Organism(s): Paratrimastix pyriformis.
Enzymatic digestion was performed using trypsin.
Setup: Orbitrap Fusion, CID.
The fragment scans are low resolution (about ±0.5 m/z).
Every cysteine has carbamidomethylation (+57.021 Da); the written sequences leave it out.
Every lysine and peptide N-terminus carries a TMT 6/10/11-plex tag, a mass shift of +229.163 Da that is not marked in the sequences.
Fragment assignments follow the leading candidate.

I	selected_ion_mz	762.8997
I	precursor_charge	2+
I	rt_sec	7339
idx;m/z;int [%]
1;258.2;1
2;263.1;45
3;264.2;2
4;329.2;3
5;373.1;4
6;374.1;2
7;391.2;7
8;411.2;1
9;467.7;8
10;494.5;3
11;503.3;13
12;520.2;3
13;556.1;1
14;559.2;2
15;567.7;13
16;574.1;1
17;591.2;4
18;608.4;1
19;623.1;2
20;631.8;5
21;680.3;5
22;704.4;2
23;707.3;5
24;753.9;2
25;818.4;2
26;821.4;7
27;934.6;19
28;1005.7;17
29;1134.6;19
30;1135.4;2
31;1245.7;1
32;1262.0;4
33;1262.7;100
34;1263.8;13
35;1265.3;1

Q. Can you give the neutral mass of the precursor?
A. 1523.785 Da, where the mass equals 2 times (m/z − 1.00728).

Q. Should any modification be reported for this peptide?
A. No, nothing to report.

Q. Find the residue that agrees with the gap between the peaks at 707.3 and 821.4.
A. The match is asparagine (N): gap 114.1, residue mass 114.0.

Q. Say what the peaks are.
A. 263.1 (y2), 391.2 (y3), 520.2 (y4), 704.4 (y6), 818.4 (y7), 608.4 (b3), 707.3 (b4), 821.4 (b5), 934.6 (b6), 1005.7 (b7), 1134.6 (b8), 1262.7 (b9), 373.1 (y3-18), 503.3 (y4-17), 1245.7 (b9-17), 753.9 (p-18^2), 1263.8 (b9+i)

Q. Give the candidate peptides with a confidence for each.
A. YTNVNLAEQPF (confidence 0.99)

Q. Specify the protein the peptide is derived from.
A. Aminomethyltransferase (PAPYR_11848, A0ABQ8U2Y0), residues 235 to 245 (shared; other genes: 1).